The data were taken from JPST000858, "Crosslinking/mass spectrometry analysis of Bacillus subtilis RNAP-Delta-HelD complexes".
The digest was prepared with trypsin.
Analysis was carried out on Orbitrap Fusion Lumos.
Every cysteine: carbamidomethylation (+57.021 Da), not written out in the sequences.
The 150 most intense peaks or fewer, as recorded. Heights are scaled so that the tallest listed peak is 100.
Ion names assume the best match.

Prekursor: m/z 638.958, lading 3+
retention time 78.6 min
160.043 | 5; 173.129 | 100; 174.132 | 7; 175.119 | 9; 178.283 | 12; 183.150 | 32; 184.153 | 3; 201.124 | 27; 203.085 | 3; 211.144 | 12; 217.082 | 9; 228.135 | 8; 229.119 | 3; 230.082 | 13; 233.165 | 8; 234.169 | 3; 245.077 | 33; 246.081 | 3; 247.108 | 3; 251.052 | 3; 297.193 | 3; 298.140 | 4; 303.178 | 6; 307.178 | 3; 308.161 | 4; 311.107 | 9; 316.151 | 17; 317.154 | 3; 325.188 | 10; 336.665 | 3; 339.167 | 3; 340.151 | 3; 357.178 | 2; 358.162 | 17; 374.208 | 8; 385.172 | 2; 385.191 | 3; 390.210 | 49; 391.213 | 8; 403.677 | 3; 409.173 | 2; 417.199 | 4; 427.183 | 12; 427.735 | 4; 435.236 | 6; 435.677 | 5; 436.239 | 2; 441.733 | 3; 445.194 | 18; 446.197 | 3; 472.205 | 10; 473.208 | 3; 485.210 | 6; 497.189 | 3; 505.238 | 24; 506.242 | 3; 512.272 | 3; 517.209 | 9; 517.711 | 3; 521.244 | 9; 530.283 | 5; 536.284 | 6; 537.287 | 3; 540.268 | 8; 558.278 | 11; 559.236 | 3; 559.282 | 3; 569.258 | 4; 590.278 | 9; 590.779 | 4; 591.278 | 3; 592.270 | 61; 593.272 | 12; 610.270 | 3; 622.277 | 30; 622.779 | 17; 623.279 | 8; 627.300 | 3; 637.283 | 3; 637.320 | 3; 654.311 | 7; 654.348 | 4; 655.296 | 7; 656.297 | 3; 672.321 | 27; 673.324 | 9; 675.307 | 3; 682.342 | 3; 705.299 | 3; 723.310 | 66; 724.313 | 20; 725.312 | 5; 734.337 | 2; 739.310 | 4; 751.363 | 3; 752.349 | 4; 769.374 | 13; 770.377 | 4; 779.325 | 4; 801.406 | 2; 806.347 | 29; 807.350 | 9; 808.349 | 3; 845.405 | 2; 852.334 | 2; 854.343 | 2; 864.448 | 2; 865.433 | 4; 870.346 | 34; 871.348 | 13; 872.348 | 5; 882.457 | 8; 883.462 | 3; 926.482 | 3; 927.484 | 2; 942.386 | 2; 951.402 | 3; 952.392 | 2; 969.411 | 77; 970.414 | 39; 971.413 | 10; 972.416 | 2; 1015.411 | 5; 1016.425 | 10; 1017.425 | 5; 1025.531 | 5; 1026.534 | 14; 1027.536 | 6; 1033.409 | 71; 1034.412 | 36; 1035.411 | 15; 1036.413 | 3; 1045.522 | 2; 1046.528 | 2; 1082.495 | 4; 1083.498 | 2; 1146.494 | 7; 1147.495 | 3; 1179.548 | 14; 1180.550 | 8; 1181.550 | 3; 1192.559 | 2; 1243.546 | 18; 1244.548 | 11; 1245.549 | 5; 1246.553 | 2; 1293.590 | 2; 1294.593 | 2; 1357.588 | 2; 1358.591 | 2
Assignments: 173.129: a2; 174.132: a2 M+1; 175.119: y1; 183.150: int. PI-28; 184.153: int. PI-28 M+1; 201.124: b2; 211.144: int. PI; 217.082: int. DE-28; 228.135: int. IN; 229.119: int. LD; 245.077: int. DE; 246.081: int. DE M+1; 298.140: b3-18; 303.178: y3; 311.107: int. YM[Oxidation]; 316.151: b3; 317.154: b3 M+1; 325.188: int. INP; 339.167: int. EIN-18; 340.151: int. LDE-18; 357.178: int. EIN; 358.162: int. LDE; 374.208: int. PIY; 390.210: y4; 391.213: y4 M+1; 403.677: y8-64^2; 417.199: a4; 427.183: b4-18; 435.677: y8^2; 445.194: b4; 446.197: b4 M+1; 472.205: int. DEIN; 473.208: int. DEIN M+1; 485.210: y9-64^2; 505.238: y5; 506.242: y5 M+1; 517.209: y9^2; 517.711: y9^2 M+1; 521.244: int. PIYM[Oxidation]; 530.283: a5; 540.268: b5-18; 558.278: b5; 559.282: b5 M+1; 590.278: y11-64^2; 590.779: y11-64^2 M+1; 591.278: y11-64^2 M+2; 592.270: y6; 593.272: y6 M+1; 622.277: y11^2; 622.779: y11^2 M+1; 623.279: y11^2 M+2; 654.311: b6-18; 655.296: b6-17; 656.297: b6-17 M+1; 672.321: b6; 673.324: b6 M+1; 705.299: y7-18; 723.310: y7; 724.313: y7 M+1; 725.312: y7 M+2; 751.363: b7-18; 752.349: b7-17; 769.374: b7; 770.377: b7 M+1; 806.347: y8-64; 807.350: y8-64 M+1; 808.349: y8-64 M+2; 852.334: y8-18; 864.448: b8-18; 865.433: b8-17; 870.346: y8; 871.348: y8 M+1; 872.348: y8 M+2; 882.457: b8; 883.462: b8 M+1; 969.411: y9-64; 970.414: y9-64 M+1; 971.413: y9-64 M+2; 972.416: y9-64 M+3; 1033.409: y9; 1034.412: y9 M+1; 1035.411: y9 M+2; 1036.413: y9 M+3; 1045.522: b9; 1046.528: b9 M+1; 1082.495: y10-64; 1083.498: y10-64 M+1; 1146.494: y10; 1147.495: y10 M+1; 1179.548: y11-64; 1180.550: y11-64 M+1; 1181.550: y11-64 M+2; 1192.559: b10; 1243.546: y11; 1244.548: y11 M+1; 1245.549: y11 M+2; 1246.553: y11 M+3; 1293.590: y12-64; 1294.593: y12-64 M+1; 1357.588: y12; 1358.591: y12 M+1
Best match: SLDEINPIYM[Oxidation]MSDSGAR [low]; SLDELNPIYM[Oxidation]MSDSGAR [low]
Mass alone cannot separate the I and L versions.
Precursor neutral mass: 1913.852 Da